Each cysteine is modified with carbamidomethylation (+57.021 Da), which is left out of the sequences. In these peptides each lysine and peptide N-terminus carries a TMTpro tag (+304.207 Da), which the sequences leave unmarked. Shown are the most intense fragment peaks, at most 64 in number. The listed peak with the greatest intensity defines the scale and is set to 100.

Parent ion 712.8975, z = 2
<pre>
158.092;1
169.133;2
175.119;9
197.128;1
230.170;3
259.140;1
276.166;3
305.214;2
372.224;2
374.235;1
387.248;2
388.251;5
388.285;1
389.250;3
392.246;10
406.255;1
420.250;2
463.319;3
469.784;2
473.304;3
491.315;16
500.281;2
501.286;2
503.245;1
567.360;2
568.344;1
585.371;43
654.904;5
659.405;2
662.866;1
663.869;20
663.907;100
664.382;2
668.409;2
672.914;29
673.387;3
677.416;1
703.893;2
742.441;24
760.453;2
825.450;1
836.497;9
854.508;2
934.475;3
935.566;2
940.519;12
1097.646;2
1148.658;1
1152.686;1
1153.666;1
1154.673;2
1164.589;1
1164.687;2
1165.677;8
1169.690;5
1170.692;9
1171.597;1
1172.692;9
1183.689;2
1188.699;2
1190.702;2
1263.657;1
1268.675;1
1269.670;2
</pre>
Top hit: SVPAT[Phospho]PVLTR
Match confidence: near certain
Calculated mass: 1423.7761 Da; Precursor mass error: +3.1 ppm; Intensity explained: 62%; Bonds covered: 7 of 9; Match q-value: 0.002; Protein: Coiled-coil domain-containing protein 120 (CCDC120, Q96HB5); Protein positions: 302-311; Organism: Homo sapiens; Precursor neutral mass: 1423.780 Da; Order taken from the database: P3-A4, P6-V7
Fragment assignments: y1-NH3 at 158.092 | VP-CO internal at 169.133 | y1 at 175.119 | VP internal at 197.128 | y2-NH3 at 259.140 | y2 at 276.166 | intact tag at 305.214 | y3-NH3 at 372.224 | y3 at 389.250 | b1 at 392.246 | a2 at 463.319 | b2-H2O at 473.304 | b2 at 491.315 | y5-H2O at 567.360 | y5-NH3 at 568.344 | y5 at 585.371 | b4 at 659.405 | p-H3PO4++ at 663.907 | y6-H3PO4 at 668.409 | p-H2O++ at 703.893 | b5-H3PO4 at 742.441 | y8-H3PO4 at 836.497 | y8 at 934.475 | y9-H3PO4 at 935.566 | b9-H3PO4 at 1152.686

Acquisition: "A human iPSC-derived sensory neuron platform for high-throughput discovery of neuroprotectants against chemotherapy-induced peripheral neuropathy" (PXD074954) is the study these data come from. The sample was obtained from Homo sapiens. The sample: run type: fraction series; extract: Fe-NTA phosphopeptide enrichment; fraction: 14. Protein digestion was performed with trypsin. Fragment spectra were generated by HCD and measured on Orbitrap Ascend.